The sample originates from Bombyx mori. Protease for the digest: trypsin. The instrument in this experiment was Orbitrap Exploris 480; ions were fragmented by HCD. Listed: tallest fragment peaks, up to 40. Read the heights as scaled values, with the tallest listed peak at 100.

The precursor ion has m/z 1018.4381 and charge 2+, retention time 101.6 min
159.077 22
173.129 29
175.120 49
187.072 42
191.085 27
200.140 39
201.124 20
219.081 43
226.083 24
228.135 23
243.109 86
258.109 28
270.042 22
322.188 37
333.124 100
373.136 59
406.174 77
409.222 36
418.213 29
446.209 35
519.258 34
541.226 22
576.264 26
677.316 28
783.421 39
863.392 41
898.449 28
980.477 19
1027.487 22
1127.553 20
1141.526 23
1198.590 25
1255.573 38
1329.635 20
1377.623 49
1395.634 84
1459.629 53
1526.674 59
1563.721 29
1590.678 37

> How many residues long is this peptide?
Peptide length = 17 residues.

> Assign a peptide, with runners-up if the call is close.
SMNIMGM[Oxidation]NNEDFNSIFR
Probability: 0.99

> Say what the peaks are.
| m/z | ion |
|---|---|
| 333.124 | b3 |
| 1395.634 | y12-64 |
| 1526.674 | y13-64 |
| 1459.629 | y12 |
| 175.120 | y1 |
| 219.081 | b2 |
| 783.421 | y6 |
| 1255.573 | y10 |
| 1590.678 | y13 |
| 322.188 | y2 |
| 446.209 | b4 |
| 418.213 | a4 |
| 898.449 | y7 |
| 191.085 | a2 |
| 1141.526 | y9 |
| 1027.487 | y8 |

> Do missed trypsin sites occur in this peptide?
Count: 0.

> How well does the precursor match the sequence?
The deviation from the calculated m/z of 1018.4372 is +0.9 ppm.

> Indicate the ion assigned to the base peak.
The identity of the m/z 333.124 peak is b3: the first 3 residues (SMN), charge 1+.

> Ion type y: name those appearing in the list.
y1, y2, y6, y7, y8, y9, y10, y12 and y13.